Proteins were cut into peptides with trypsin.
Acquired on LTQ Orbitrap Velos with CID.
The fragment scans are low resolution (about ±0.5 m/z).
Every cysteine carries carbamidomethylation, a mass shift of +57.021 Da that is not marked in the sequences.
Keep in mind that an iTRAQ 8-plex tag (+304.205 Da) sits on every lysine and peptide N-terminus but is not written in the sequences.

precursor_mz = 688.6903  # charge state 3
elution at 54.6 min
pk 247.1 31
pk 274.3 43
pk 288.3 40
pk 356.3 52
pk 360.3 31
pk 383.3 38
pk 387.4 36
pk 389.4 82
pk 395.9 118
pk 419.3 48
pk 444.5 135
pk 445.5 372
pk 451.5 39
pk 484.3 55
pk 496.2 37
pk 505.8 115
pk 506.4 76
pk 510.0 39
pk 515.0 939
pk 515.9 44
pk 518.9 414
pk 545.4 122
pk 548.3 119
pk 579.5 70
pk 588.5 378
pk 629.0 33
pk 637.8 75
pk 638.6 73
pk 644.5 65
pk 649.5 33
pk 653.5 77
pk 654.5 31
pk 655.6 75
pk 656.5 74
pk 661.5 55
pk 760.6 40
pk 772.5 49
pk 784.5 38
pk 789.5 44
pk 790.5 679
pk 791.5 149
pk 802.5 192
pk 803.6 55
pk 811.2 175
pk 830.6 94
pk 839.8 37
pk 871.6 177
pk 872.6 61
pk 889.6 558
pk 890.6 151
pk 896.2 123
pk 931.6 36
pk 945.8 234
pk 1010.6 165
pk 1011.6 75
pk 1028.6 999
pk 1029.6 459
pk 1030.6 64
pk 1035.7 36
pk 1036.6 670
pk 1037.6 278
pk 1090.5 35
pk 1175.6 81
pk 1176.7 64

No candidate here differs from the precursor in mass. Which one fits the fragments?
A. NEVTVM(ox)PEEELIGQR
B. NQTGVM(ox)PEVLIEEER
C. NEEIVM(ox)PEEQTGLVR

Final answer: C, NEEIVM(ox)PEEQTGLVR.

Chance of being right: 99%
Ions assigned: y2 (274.3); y3 (387.4); y4 (444.5); y5 (545.4); y7 (802.5); y8 (931.6); y9 (1028.6); y9^2+ (515.0); y10 (1175.6); y10^2+ (588.5); y11^2+ (637.8); b1 (419.3); b2 (548.3); b4 (790.5); b4^2+ (395.9); b5 (889.6); b5^2+ (445.5); b6 (1036.6); b6^2+ (518.9); b10^2+ (760.6); b11^2+ (811.2); b13^2+ (896.2); b14^2+ (945.8); y7-H2O (784.5); y9-H2O (1010.6); y9-H2O^2+ (505.8); b4-H2O (772.5); b5-H2O (871.6); b12-H2O^2+ (830.6); a3 (649.5); b4 M+1 (791.5); y7 M+1 (803.6); b5 M+1 (890.6); y9 M+1 (1029.6); b6 M+1 (1037.6); y10 M+1 (1176.7)